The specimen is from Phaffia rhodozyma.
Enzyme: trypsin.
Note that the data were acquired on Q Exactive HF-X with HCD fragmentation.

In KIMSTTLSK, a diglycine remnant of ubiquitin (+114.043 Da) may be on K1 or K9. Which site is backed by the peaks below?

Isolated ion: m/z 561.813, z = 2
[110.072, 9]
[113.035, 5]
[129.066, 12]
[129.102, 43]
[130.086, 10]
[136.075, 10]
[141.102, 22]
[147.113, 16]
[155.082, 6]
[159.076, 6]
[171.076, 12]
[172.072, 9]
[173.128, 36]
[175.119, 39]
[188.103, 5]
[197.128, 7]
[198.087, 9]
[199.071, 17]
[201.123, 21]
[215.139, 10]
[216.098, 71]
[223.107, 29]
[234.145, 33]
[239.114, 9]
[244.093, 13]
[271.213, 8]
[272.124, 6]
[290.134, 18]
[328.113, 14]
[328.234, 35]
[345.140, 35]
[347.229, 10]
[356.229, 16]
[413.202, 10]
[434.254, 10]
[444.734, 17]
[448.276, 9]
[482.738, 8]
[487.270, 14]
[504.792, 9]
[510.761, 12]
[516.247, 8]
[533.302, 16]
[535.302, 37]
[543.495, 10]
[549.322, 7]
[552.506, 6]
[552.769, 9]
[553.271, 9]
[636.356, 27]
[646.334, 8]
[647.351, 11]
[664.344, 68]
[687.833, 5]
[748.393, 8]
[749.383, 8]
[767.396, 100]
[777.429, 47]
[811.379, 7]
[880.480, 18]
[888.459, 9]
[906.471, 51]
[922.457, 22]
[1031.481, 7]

The modification sits at K1, so the peptide is K[GG]IMSTTLSK. With the modification on K1 there is a fit to y2 at 234.145, y6 at 636.356 and y7 at 767.396; with it on K9 there is not.

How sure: confident
Labelled peaks:
129.10,y1-H2O
130.09,y1-NH3
147.11,y1
234.15,y2
272.12,int STT-H2O
290.13,int STT
328.23,a2
347.23,y3
356.23,b2
448.28,y4
487.27,b3
549.32,y5
636.36,y6
749.38,y7-H2O
767.40,y7
880.48,y8
Probably co-isolated: TNELETMKR, charge 2, m/z 561.29; its peaks: y1 175.12, b2 216.10, b3 345.14, y3 434.25, y4 535.30, y5 664.34, y6 777.43, y7 906.47